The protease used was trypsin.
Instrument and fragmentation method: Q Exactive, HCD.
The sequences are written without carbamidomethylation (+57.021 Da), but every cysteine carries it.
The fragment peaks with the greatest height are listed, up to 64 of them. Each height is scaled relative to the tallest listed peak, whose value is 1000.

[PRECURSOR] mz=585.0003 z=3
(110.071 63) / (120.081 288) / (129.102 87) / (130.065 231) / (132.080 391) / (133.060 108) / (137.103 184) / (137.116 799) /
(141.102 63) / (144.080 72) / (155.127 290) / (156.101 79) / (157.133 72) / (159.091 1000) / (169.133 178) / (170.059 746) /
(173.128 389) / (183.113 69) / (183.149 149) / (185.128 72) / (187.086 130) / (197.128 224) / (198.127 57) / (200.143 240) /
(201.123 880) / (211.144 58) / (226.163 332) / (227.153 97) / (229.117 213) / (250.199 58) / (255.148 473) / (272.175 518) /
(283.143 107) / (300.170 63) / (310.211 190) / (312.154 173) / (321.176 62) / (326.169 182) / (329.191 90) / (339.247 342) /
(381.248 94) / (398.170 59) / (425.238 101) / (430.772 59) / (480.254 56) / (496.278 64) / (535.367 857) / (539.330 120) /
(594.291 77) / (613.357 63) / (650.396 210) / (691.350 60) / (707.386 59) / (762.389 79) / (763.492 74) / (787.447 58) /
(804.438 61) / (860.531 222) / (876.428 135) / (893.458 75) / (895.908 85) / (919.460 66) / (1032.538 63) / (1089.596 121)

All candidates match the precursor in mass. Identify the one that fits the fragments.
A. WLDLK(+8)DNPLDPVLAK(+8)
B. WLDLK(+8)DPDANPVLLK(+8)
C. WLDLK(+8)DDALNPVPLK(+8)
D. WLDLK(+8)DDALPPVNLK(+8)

Final answer: A, WLDLK(+8)DNPLDPVLAK(+8). Ion types: b and y; matched: 11 for A, 4 for B, 4 for C and 4 for D.

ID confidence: 0.99
Interpreted peaks: {"155.127": "y1", "226.163": "y2", "339.247": "y3", "535.367": "y5", "650.396": "y6", "860.531": "y8", "430.772": "y8++", "1089.596": "y10", "613.357": "y11++", "300.170": "b2", "893.458": "b7", "137.116": "y1-H2O", "762.389": "b6-NH3", "876.428": "b7-NH3", "272.175": "a2", "310.211": "PVL internal", "312.154": "DPV internal", "326.169": "PLD internal", "381.248": "PVLA internal", "425.238": "LDPV internal", "480.254": "DLK(+8)D internal", "159.091": "imm. W"}